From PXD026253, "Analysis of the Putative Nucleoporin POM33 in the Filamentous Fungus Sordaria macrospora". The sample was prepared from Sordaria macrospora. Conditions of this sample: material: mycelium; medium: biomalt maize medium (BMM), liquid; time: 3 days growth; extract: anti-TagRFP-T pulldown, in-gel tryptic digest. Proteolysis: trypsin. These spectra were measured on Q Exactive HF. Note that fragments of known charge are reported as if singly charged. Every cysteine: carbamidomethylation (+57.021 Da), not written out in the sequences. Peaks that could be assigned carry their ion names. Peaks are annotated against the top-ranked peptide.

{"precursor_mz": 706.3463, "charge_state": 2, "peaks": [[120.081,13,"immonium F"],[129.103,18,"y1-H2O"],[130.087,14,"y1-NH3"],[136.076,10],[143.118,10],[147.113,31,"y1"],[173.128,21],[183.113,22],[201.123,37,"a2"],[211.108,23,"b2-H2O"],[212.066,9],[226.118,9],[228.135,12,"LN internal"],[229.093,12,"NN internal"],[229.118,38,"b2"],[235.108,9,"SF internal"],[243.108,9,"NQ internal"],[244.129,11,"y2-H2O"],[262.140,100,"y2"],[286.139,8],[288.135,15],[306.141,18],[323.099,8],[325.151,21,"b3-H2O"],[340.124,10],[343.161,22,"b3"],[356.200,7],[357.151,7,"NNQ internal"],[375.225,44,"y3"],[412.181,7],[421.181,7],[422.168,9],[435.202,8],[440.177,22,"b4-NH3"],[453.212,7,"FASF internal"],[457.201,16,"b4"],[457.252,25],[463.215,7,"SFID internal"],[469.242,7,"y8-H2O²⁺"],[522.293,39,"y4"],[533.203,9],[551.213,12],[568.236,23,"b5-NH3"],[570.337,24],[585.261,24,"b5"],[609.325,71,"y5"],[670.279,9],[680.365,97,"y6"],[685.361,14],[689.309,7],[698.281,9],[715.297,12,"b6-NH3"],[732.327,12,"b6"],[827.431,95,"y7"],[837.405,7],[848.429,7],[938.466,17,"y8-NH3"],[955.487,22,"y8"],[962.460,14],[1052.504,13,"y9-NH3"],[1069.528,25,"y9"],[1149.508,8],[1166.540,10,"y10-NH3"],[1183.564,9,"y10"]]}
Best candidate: S[+27.9949]LNNQFASFIDK
Chance of being right: 45%
Competing matches: [+27.9949]-SLNNQFASFIDK, probability 40%
Protein's organism: Homo sapiens
Neutral mass: 1410.678 Da